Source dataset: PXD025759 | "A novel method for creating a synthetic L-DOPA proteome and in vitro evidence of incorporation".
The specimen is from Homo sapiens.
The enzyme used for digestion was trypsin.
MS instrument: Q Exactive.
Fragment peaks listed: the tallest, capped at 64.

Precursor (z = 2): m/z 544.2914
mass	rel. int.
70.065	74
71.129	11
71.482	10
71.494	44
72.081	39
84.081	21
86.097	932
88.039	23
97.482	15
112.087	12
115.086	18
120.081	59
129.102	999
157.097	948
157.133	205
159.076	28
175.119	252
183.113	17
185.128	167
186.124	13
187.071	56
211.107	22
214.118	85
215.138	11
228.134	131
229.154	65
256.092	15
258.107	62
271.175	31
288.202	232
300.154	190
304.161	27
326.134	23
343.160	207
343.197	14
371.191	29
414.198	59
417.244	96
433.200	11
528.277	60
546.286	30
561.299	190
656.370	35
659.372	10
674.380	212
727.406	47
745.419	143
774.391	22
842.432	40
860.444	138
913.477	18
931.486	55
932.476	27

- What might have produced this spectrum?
  1. (carb)-LQEKEELR - 0.90

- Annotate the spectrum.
  y(1) +R 175.12, y(2) +L 288.20, y(3) +E 417.24, y(4) +E 546.29, y(5) +K 674.38, y(7) +QE 931.49, b(1) +(carb)-L 157.10, b(3) +QE 414.20, y(2)-NH3 271.18, y(4)-H2O 528.28, y(5)-H2O 656.37, a(1) 129.10, QE internal 258.11, imm. K-NH3 84.08, imm. L/I 86.10, imm. R-NH3 112.09

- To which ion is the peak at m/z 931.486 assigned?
  m/z: 931.486 | Ion: y(7) | Description: the last 7 residues (QEKEELR), charge 1+

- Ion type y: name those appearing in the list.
  y1, y2, y3, y4, y5 and y7.

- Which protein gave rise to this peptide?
  Lamin-B1 (LMNB1, P20700), residues 30 to 37 (not unique: other genes encoding it, 1).